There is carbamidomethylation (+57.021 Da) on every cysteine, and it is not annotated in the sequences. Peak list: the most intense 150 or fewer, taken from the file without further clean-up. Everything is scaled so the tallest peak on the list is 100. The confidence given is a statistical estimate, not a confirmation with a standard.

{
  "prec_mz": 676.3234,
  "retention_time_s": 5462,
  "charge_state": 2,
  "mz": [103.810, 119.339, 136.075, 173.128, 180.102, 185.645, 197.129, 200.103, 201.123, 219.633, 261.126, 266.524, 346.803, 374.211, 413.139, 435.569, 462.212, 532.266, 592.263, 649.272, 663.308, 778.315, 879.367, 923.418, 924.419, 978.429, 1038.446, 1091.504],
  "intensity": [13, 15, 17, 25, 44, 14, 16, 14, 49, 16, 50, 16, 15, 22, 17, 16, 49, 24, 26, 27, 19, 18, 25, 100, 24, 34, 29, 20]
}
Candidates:
  LM[Oxidation]LVTEGAEGCR: probable, 90%
Mods: oxidation on M2
Theoretical neutral mass: 1350.6272 Da
Mass error: +3.8 ppm
Matched intensity: 28%
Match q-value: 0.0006
From protein: fructokinase (LOC112293591, A9SW77)
Position in protein: 305-316
Fragment matches: 261.126: b2; 978.429: y9; 649.272: y6; 879.367: y8; 374.211: b3; 1091.504: y10; 778.315: y7; 197.129: b2-CH4SO

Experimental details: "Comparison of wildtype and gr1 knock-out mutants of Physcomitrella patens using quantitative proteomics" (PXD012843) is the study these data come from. Sample from Physcomitrium patens. Sample conditions: material: protonema; treatment: low light; mixed genotypes: wild type background (plastid roGFP2 sensor line) and gr1 knockout. Digestion: trypsin. For these measurements the instrument was Q Exactive and fragmentation was done by HCD.